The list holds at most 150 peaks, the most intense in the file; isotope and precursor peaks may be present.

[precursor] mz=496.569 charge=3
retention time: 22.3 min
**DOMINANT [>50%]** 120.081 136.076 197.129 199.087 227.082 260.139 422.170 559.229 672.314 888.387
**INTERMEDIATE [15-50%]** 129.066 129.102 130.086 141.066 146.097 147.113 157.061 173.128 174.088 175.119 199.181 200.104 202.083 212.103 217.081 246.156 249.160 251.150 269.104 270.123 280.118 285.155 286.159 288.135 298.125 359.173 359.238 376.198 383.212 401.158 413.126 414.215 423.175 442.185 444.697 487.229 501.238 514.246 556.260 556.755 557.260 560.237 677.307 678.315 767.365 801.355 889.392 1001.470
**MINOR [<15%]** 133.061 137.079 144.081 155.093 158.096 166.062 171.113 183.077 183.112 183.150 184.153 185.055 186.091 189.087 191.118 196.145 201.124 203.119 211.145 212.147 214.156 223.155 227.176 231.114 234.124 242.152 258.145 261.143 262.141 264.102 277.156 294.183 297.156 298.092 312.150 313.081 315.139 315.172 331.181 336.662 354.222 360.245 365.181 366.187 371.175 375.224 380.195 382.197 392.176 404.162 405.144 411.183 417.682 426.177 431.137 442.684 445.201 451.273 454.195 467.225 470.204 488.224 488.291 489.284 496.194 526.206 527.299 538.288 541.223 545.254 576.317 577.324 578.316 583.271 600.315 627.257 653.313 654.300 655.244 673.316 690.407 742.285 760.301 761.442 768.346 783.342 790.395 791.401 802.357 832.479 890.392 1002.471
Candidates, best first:
1. GT(-18.01)FAQLSELHC(+57.02)DK (0.85)
2. anything else (0.15)
Modified residues: dehydration on T2 and carbamidomethylation on C11
Chemical formula: C64H98N18O21S
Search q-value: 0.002
Residues whose order the peaks leave open: G1-T2
Labelled peaks: immonium F 120.081, y1-H2O+ 129.102, y1-NH3+ 130.086, b2+ 141.066, y1+ 147.113, a3+ 260.139, a3+ iso1 261.143, y2+ 262.141, b3-H2O+ 270.123, y4++ 280.118, b3+ 288.135, y5++ 336.662, b4+ 359.173, ELH internal 380.195, y6-H2O++ 392.176, y3-H2O+ 404.162, y3-NH3+ 405.144, LHC(+57.02) internal 411.183, HC(+57.02)D internal 413.126, y3+ 422.170, y3+ iso1 423.175, y7++ 444.697, y7++ iso1 445.201, SELH internal 467.225, b5-NH3+ 470.204, b5+ 487.229, y8++ 501.238, LHC(+57.02)D internal 526.206, y4-H2O+ 541.223, y9-H2O++ 556.260, y9-NH3++ 556.755, y9-NH3++ iso1 557.260, y4+ 559.229, y4+ iso1 560.237, b6+ 600.315, y5-H2O+ 654.300, y5+ 672.314, y5+ iso1 673.316, y6-H2O+ 783.342, y6+ 801.355, y6+ iso1 802.357, y7+ 888.387, y7+ iso1 889.392, y7+ iso2 890.392, y8+ 1001.470, y8+ iso1 1002.471

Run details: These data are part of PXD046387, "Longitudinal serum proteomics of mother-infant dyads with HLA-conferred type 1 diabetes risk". The sample material stems from Homo sapiens. Recorded for this sample: material: cord blood serum; clinical group: HLA-conferred type 1 diabetes risk; time: birth. Protease for the digest: trypsin. The spectra come from Q Exactive HF, and fragmentation was by HCD.